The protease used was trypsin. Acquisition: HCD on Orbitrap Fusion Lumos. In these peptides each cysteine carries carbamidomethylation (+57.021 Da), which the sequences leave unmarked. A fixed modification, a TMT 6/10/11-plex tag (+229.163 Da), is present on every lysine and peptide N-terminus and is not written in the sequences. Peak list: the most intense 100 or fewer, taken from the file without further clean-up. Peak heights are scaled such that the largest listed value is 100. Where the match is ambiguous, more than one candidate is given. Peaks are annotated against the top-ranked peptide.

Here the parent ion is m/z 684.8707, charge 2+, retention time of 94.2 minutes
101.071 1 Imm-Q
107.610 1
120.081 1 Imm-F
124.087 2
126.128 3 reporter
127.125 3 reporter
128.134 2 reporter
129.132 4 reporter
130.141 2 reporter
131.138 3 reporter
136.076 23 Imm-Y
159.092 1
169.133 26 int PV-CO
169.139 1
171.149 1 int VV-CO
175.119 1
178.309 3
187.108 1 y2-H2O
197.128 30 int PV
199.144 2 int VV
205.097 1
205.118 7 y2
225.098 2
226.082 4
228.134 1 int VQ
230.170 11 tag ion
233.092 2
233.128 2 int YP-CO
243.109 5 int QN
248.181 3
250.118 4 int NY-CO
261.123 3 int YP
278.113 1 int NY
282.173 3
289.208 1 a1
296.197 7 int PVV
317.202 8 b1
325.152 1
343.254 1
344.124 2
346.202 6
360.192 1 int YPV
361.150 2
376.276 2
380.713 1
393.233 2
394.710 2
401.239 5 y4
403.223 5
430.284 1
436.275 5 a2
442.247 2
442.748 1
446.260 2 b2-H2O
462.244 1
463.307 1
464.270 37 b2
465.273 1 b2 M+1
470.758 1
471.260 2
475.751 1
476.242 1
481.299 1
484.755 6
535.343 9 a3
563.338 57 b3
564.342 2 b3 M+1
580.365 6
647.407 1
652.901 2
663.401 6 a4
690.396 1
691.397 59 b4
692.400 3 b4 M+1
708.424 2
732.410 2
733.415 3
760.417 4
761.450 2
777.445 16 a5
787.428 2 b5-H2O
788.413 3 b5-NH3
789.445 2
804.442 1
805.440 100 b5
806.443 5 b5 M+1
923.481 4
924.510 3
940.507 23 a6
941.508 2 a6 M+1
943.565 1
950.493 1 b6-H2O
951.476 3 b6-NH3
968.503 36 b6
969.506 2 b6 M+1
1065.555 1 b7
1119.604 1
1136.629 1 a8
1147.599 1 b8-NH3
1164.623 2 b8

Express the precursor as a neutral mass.
Applying (m/z − 1.00728) × 2 yields 1367.727 Da.

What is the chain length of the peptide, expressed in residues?
It contains 10 residues.

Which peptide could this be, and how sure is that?
SFVQNYPVVS
ID confidence: 99%
Other candidates: none

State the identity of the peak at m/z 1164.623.
What appears at m/z 1164.623 is b8, namely the first 8 residues (SFVQNYPV), charge 1+.

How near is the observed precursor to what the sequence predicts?
Using the theoretical m/z of 684.8717, one obtains an error of -1.4 ppm.

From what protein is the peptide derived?
Alpha-enolase (Eno1, P17182), residues 282 to 291.

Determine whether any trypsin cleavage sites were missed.
Missed sites: 0.